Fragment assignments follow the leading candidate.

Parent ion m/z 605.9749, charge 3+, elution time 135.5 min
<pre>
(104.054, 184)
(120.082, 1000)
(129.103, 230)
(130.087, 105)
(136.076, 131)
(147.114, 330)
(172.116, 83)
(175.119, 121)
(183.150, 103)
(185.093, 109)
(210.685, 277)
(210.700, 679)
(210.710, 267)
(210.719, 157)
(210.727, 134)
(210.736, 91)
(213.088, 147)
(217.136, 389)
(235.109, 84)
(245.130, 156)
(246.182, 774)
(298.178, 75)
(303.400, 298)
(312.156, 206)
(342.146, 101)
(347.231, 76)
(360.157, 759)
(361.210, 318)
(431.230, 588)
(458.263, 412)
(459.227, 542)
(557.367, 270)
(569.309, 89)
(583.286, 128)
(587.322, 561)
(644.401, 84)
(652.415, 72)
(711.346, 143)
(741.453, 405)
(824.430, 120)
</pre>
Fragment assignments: 147.114 (y1); 347.231 (y3); 557.367 (y5); 644.401 (y6); 741.453 (y7); 245.130 (b2); 360.157 (b3); 129.103 (y1-H2O); 130.087 (y1-NH3); 342.146 (b3-H2O); 217.136 (a2); 298.178 (internal SPL); 104.054 (imm. M); 120.082 (imm. F); 136.076 (imm. Y)
Candidate peptides:
1. MLDFYSGFNPSPLSIK	90%
Modifications: none
Elemental formula: C85H126N18O24S
Calculated monoisotopic mass: 1814.8913 Da
Precursor error: +6.4 ppm
Intensity explained: 40%
Bond coverage: 7 of 15
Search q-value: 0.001
Protein's organism: Drosophila melanogaster
Precursor neutral mass: 1814.903 Da
Residues whose order the peaks leave open: M1-L2, F4-N9, P12-L13, S14-I15

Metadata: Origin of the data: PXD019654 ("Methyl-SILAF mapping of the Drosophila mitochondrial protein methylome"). Species sampled: Drosophila melanogaster. Digestion was done with trypsin. Precursor fragmentation: HCD.